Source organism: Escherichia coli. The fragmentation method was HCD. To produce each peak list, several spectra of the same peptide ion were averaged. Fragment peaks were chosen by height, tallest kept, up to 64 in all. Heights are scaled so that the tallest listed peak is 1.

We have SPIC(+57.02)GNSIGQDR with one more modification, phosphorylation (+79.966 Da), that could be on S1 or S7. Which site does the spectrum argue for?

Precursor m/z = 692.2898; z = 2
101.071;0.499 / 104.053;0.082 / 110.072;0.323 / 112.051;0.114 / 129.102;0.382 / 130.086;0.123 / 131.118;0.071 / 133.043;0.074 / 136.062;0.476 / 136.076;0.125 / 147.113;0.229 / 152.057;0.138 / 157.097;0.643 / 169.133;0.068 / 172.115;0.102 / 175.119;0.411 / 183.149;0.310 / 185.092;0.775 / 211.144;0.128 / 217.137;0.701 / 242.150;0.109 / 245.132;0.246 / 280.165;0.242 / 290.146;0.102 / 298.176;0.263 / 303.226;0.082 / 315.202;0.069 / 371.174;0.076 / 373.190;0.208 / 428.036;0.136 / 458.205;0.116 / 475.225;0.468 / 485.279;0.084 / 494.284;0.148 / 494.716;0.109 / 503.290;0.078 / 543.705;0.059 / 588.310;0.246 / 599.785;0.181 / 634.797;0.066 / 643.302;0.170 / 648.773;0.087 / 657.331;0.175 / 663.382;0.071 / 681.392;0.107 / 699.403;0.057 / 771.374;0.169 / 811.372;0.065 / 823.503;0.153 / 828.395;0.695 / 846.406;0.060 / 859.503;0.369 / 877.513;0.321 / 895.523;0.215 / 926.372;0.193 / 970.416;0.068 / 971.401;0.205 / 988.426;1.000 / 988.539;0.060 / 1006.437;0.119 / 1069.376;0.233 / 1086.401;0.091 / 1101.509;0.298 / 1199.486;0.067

The peptide is SPIC(+57.02)GNS(+79.97)IGQDR, with the modification on S7. Checked against b(2) at 185.092, b(3) at 298.176 and y(8) at 926.372: S7 fits, no fit for S1.

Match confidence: 99%
Explained peaks: imm. Q (101.071); imm. C(cam) (133.043); a(2) (157.097); y(1) (175.119); int(PI-CO) (183.149); b(2) (185.092); int(PI) (211.144); b(3)-H2O (280.165); y(2) (290.146); b(3) (298.176); int(PIC(+57.02)) (371.174); b(4) (458.205); y(4) (475.225); y(9)-H3PO4^2 (494.716); y(9)^2 (543.705); y(5) (588.310); y(11)-H3PO4^2 (599.785); precursor-H3PO4^2 (643.302); y(11)^2 (648.773); y(6)-H3PO4 (657.331); y(7)-H3PO4 (771.374); b(8)-H3PO4 (811.372); y(8)-H3PO4 (828.395); y(8) (926.372); y(9)-H3PO4 (988.426); y(9)-NH3 (1069.376); y(9) (1086.401); y(10)-H3PO4 (1101.509); y(10) (1199.486)